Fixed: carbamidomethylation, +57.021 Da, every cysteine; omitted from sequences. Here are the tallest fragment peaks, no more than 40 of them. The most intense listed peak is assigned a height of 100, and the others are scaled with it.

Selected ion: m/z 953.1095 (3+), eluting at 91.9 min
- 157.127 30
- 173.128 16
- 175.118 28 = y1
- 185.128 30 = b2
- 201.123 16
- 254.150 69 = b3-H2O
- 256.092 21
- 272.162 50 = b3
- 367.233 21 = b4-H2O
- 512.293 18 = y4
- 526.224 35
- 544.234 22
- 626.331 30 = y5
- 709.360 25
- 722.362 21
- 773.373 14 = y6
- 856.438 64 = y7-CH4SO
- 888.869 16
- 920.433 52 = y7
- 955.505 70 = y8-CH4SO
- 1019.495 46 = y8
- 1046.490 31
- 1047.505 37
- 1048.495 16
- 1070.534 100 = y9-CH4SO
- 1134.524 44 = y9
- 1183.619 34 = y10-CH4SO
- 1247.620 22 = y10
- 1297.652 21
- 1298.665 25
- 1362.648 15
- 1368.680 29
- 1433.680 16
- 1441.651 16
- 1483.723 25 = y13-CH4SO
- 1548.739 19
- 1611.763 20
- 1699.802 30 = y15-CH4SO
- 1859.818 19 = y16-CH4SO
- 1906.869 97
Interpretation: AISLYGSEICSEDANLDVFM[+15.9949]NSHIR
Confidence: good
PTMs: oxidation on M20; Molecular formula: C121H189N33O43S2; Precursor mass error: +0.3 ppm; Matched intensity: 58%; Bonds covered: 10 of 24; Precursor neutral mass: 2856.307 Da; Specificity: one end was not made by the enzyme

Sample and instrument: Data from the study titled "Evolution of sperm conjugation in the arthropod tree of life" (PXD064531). Experimental condition: organism: Cuerna striata; material: spermatostyles (pooled from several males); extract: SDS-PAGE gel slice, in-gel tryptic digest; fraction: gel slice 4. Cleaved with trypsin. The mass spectrometer was Orbitrap Fusion Lumos.